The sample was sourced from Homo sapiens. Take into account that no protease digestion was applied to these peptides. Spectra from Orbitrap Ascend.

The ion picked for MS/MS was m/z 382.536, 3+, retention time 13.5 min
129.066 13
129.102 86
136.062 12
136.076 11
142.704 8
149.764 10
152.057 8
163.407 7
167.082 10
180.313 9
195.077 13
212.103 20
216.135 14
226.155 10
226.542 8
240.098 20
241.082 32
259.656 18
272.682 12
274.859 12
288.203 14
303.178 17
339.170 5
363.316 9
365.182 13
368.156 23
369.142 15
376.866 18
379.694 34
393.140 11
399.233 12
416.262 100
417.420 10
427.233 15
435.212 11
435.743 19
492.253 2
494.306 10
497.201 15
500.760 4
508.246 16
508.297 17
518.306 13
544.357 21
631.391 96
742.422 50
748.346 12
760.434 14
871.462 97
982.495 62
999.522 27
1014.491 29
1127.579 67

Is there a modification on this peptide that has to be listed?
No.

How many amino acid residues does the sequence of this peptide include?
A total of 9 residues.

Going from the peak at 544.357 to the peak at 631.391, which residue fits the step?
Gap of 87.034 observed, consistent with residue mass 87.032 for serine (S).

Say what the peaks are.
288.20  y2 +RL
416.26  y3 +Q
544.36  y4 +K
272.68  y4²⁺
631.39  y5 +S
760.43  y6 +E
1014.49  b8
399.23  y3-NH3
742.42  y6-H2O
871.46  y7-NH3
435.74  y7-H2O²⁺
999.52  y8-H2O
500.76  y8-NH3²⁺
240.10  b2-H2O
241.08  b2-NH3
368.16  b3-H2O
369.14  b3-NH3
497.20  b4-H2O
216.14  internal SK

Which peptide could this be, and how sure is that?
#1 QEQESKQRL: 99%

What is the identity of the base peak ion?
The peak at m/z 416.262 is assigned to y3, which represents the last 3 residues (QRL), charge 1+.